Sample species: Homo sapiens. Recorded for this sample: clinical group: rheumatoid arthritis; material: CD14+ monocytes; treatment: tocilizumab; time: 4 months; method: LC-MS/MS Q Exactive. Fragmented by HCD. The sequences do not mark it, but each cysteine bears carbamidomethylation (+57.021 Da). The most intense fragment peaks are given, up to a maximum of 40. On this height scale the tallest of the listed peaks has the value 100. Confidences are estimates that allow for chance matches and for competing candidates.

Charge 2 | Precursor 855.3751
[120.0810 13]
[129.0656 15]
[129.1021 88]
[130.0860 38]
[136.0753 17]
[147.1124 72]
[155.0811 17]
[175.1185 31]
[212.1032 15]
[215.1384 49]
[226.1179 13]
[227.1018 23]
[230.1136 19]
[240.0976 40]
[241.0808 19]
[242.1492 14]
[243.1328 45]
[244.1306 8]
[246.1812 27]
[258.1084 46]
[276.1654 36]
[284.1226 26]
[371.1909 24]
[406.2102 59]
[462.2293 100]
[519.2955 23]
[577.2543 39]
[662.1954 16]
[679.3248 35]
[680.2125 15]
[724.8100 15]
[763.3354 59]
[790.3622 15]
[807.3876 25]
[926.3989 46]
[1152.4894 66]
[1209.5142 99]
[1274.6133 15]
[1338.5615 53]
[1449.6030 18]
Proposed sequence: IEQEGPEYWDGETR at M+1, probability 90%
Formula: C74H105N19O28
Theoretical neutral mass: 1707.7376 Da
Explained intensity: 61%
Cleavages seen: 10 of 13
What each peak is: 136.0753 imm. Y | 155.0811 int(GP) | 175.1185 y1 | 215.1384 a2 | 227.1018 int(PE) | 230.1136 int(EQ-CO) | 240.0976 int(EQ-H2O) | 243.1328 b2 | 258.1084 int(EQ) | 276.1654 y2 | 284.1226 int(EGP) | 371.1909 b3 | 462.2293 y4 | 577.2543 y5 | 724.8100 y12-H2O²⁺ | 763.3354 y6 | 926.3989 y7 | 1152.4894 y9 | 1209.5142 y10 | 1338.5615 y11